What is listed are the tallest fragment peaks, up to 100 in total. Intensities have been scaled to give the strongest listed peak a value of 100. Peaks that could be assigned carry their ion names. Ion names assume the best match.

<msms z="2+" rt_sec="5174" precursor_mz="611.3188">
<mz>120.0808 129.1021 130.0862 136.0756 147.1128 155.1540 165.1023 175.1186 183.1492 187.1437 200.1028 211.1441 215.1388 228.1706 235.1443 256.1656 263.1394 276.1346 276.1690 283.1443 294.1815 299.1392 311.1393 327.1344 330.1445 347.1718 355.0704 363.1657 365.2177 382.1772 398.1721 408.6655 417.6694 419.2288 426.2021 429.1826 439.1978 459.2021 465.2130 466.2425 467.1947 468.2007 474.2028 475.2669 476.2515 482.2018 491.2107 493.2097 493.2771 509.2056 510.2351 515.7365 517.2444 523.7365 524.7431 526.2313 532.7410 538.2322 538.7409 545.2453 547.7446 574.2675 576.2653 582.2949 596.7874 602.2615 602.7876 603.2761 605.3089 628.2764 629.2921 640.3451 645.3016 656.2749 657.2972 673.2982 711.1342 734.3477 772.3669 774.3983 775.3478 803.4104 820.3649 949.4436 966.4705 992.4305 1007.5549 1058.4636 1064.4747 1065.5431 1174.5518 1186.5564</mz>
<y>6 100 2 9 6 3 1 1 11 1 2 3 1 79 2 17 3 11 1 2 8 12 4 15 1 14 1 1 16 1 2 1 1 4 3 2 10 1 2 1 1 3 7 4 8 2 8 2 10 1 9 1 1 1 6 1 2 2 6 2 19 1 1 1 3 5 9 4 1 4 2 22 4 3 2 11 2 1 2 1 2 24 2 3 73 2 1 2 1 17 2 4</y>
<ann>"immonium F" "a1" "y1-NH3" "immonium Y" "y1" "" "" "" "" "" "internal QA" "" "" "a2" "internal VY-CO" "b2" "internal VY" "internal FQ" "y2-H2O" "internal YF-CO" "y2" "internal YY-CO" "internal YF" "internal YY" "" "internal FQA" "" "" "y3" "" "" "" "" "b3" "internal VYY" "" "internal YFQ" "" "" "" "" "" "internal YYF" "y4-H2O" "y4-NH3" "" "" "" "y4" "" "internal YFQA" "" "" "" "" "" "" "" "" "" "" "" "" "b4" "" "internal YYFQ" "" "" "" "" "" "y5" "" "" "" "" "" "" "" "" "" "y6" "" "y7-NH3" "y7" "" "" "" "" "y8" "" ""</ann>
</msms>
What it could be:
1. [Carbamidomethyl]-VVYYFQAFK | probable, 85%
Modifications: carbamidomethylation on the N-terminus; Molecular formula: C62H84N12O14; Error: +0.0 ppm; Backbone bonds with an ion: 8 of 8; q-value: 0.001; Order taken from the database: none

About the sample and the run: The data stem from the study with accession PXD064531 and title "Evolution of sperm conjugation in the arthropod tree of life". The sample: organism: Cuerna striata; material: spermatostyles (pooled from several males); extract: SDS-PAGE gel slice, in-gel tryptic digest; fraction: gel slice 2. Digestion enzyme: trypsin. MS instrument: Orbitrap Fusion Lumos.